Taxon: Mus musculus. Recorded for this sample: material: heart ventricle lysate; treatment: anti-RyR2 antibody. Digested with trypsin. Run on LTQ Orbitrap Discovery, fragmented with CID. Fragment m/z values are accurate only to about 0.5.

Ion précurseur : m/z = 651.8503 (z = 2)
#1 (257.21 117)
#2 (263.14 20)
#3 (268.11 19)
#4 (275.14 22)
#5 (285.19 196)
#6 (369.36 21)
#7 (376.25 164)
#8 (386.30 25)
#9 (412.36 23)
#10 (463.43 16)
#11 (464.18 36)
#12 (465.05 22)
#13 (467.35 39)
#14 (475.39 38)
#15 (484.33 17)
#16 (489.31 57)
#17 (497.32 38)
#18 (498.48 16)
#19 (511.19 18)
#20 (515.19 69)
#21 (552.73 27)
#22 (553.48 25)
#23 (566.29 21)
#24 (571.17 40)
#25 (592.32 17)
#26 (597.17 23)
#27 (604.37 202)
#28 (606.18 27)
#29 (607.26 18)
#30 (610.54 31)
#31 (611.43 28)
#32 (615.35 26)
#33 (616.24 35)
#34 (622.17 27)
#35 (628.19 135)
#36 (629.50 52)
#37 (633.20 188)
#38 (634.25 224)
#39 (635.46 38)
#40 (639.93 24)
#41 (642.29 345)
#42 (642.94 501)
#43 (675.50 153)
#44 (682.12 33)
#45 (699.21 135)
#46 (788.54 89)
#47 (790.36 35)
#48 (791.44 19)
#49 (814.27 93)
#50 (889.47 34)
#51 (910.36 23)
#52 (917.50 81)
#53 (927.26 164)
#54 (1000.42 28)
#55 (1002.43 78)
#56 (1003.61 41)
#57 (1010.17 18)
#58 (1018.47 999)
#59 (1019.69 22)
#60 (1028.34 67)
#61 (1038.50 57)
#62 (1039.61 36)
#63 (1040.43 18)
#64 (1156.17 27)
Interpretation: [Carbamidomethyl]-NITEIADLTQK [80%]
Peak labels: a2 or y2-H2O (257.21), b2-NH3 (268.11), y2 (275.14), b2 (285.19), y3 (376.25), b3 (386.30), y4 (489.31), b4-H2O (497.32), b4-H2O iso1 (498.48), b4 (515.19), y10^2+ (566.29), y5 (604.37), b5 (628.19), parent-H2O^2+ (642.94), y6 (675.50), b6 (699.21), y7 (788.54), b7 (814.27), b8-NH3 (910.36), y8 (917.50), b8 (927.26), y9 (1018.47), b9 (1028.34)